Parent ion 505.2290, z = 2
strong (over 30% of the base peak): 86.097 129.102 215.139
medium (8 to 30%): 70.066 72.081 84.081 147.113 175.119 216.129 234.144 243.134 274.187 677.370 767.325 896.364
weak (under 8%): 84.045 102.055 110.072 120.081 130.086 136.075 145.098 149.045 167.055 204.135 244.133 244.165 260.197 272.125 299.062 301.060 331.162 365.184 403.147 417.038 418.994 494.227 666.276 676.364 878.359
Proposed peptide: IETGDEMSK [0.99]
Molecular formula: C40H68N10O18S
Calculated mass: 1008.4434 Da
Intensity explained: 67%
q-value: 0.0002
Precursor neutral mass: 1008.443 Da
Order not fixed by the main ion series: G4-D5
Fragment assignments:
| m/z | ion |
|---|---|
| 147.113 | y(1) |
| 234.144 | y(2) |
| 365.184 | y(3) |
| 494.227 | y(4) |
| 666.276 | y(6) |
| 767.325 | y(7) |
| 896.364 | y(8) |
| 243.134 | b(2) |
| 129.102 | y(1)-H2O |
| 130.086 | y(1)-NH3 |
| 878.359 | y(8)-H2O |
| 215.139 | a(2) |
| 403.147 | internal ETGD |
| 84.045 | Imm-E-H2O |
| 84.081 | Imm-K-NH3 |
| 86.097 | Imm-L/I |
| 102.055 | Imm-E |

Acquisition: Enzyme: trypsin. Acquired on Q Exactive HF-X with HCD.